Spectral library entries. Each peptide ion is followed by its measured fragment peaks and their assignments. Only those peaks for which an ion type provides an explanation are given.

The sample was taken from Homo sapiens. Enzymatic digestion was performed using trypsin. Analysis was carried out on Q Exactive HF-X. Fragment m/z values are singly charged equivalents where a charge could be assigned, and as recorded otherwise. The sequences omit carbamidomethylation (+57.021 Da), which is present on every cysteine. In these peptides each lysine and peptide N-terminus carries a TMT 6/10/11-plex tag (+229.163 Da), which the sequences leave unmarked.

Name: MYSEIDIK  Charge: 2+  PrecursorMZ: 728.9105
136.076 13 immonium Y
230.171 100 tag ion
333.216 16 a1
361.211 30 b1
376.276 47 y1
489.361 38 y2
496.280 5 a2
524.275 10 b2
604.388 9 y3
611.308 8 b3
712.356 7 a4
717.473 6 y4
740.350 19 b4
853.433 6 b5
933.548 6 y6
968.462 30 b6
1081.545 5 b7
1096.611 6 y7
1456.815 44 precursor
Posterior probability: 0.99

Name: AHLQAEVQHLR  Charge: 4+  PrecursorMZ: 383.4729
101.071 21 immonium Q
102.055 15 immonium E
110.072 100 immonium H
158.093 4 y1-NH3
173.093 5 internal AE-CO
175.119 42 y1
183.077 6 internal AE-H2O
201.087 9 internal AE
213.135 8 y3++
219.637 11 b2++
223.156 6 internal HL-CO
230.171 51 tag ion
251.152 9 internal HL
271.177 5 y2-NH3
273.213 17 a1
276.179 4 b3++
288.204 30 y2
301.209 45 b1
408.236 4 y3-NH3
410.272 20 a2
425.263 28 y3
438.267 67 b2
536.295 23 y4-NH3
551.352 20 b3
553.322 16 y4
651.415 14 a4
652.391 6 y5
679.410 60 b4
750.448 30 b5
781.435 5 y6
852.469 4 y7
862.465 4 b6-NH3
879.490 18 b6
Posterior probability: 0.99